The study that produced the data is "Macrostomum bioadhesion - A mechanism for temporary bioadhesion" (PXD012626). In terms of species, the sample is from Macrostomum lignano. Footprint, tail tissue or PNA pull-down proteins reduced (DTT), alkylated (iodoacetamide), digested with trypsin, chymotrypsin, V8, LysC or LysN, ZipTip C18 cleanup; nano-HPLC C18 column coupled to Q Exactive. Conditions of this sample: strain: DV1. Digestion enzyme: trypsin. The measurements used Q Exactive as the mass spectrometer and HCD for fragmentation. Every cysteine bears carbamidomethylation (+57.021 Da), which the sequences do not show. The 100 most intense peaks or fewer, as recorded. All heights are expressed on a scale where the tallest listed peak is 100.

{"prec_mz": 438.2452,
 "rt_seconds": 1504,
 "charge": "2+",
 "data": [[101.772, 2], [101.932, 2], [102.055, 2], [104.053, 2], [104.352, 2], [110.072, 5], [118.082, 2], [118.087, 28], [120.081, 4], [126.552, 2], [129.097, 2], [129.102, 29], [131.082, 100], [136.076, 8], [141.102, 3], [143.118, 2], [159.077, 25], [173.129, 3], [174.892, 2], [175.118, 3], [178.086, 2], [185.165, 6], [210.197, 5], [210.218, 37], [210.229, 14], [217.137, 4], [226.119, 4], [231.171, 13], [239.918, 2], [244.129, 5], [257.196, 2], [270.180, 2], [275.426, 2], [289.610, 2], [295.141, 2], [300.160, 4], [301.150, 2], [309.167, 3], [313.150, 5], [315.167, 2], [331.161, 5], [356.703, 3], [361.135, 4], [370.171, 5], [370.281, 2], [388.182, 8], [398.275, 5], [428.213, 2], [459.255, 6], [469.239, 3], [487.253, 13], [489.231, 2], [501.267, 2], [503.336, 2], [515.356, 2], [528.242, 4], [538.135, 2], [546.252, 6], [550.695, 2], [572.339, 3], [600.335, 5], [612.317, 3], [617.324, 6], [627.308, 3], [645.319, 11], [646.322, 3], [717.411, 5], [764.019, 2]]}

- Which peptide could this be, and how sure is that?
  SASDKGVLV
Estimated probability: 0.98

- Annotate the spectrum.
  a2 131.082; y1 118.087; b2 159.077; y2 231.171; b7 645.319; internal SDKG 388.182; b6 546.252; a7 617.324; internal SDK 331.161; internal DK 244.129; y7 717.411; internal KGVL 398.275; internal SDK-H2O 313.150; b4 361.135; b6-H2O 528.242; b7-H2O 627.308; b7 isotope 646.322; internal DKG 301.150; y5 515.356; internal GVL 270.180; b5 489.231

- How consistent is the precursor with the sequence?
  Since the calculated m/z is 438.2453, the error works out to -0.2 ppm.

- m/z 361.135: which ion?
  Peak m/z 361.135 -> b4: the first 4 residues (SASD), charge 1+.